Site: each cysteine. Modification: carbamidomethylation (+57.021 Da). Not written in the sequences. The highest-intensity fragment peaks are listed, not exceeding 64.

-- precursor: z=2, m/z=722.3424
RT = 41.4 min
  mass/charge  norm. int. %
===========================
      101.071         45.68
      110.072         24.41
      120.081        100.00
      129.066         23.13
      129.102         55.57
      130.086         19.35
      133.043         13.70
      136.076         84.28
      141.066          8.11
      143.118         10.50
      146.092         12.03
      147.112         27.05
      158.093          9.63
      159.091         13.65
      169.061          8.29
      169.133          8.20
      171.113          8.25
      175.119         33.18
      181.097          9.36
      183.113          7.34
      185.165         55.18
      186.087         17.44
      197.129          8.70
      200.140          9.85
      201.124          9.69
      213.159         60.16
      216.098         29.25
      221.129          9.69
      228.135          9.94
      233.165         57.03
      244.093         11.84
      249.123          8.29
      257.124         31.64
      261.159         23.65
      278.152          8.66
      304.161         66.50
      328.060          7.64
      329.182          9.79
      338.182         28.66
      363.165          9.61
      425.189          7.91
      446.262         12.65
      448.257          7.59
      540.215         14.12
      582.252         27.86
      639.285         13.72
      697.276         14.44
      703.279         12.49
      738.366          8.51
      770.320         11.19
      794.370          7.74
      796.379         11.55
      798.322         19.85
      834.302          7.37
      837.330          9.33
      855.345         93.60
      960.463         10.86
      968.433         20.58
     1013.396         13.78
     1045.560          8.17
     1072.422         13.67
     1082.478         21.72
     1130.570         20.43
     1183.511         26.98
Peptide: IFTNLGTDYDER, 0.99
Elemental formula: C63H94N16O23; Calculated monoisotopic mass: 1442.6678 Da; Matched intensity: 51%; Protein's organism: Elysia crispata; Observed mass: 1442.670 Da; Order not shown by the fragments: I1-F2, Y9-D10
Ions assigned:
120.081	immonium F
136.076	immonium Y
143.118	int LG-CO
158.093	y1-NH3
171.113	int LG
175.119	y1
200.140	int NL-CO
216.098	int TN
221.129	int FT-CO
228.135	int NL
233.165	a2
249.123	int FT
261.159	b2
304.161	y2
329.182	int TNL
363.165	int FTN
582.252	y4
697.276	y5
798.322	y6
837.330	y7-H2O
855.345	y7
968.433	y8
1082.478	y9
1183.511	y10

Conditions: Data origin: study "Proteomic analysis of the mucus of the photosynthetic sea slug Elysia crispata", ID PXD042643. Sample source (organism): Elysia crispata. The sample: material: mucus; time: adult. Proteolysis: trypsin. Spectra from Q Exactive, fragmentation method HCD.